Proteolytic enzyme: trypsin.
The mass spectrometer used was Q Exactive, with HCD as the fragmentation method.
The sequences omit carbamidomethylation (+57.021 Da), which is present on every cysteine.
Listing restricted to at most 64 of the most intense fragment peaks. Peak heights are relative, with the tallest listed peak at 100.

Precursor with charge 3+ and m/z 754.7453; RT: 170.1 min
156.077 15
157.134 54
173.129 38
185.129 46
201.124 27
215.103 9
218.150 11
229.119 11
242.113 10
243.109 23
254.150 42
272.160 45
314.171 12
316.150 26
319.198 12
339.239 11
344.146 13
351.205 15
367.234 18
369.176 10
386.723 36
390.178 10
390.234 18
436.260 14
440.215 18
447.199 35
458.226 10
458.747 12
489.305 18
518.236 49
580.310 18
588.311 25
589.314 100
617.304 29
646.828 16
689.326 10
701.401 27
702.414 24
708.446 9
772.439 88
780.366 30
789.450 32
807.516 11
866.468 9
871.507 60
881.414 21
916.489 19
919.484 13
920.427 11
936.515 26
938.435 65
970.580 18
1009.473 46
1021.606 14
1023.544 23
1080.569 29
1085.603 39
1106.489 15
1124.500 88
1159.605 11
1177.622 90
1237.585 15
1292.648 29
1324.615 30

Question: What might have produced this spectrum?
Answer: KM(ox)LAQLAVVDPGSFSNVVATAK - high

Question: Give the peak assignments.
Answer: 589.314 -> y12^2+; 1177.622 -> y12; 772.439 -> b7; 871.507 -> b8; 157.134 -> internal LA-CO; 185.129 -> internal LA; 272.160 -> internal VAT; 254.150 -> internal VAT-H2O; 1085.603 -> b10; 386.723 -> b7^2+; 789.450 -> y8; 1080.569 -> y11; 1292.648 -> y13; 701.401 -> b6; 201.124 -> y2-NH3; 936.515 -> y9; 702.414 -> y7; 1023.544 -> y10; 580.310 -> y12-H2O^2+; 390.234 -> y4; 489.305 -> y5; 970.580 -> b9; 646.828 -> y13^2+; 351.205 -> b6^2+; 1021.606 -> b10-CH4SO; 436.260 -> b8^2+; 919.484 -> y9-NH3; 314.171 -> internal VVD; 319.198 -> y3; 218.150 -> y2; 1159.605 -> y12-H2O; 242.113 -> internal PGS; 369.176 -> internal VDPG; 215.103 -> internal VD

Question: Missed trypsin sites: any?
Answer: After K1; 1 in total.

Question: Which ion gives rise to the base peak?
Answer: Ion y12^2+ is the peak at m/z 589.314: the last 12 residues (PGSFSNVVATAK), charge 2+.

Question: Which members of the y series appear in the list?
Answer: y2, y3, y4, y5, y7, y8, y9, y10, y11, y12 and y13.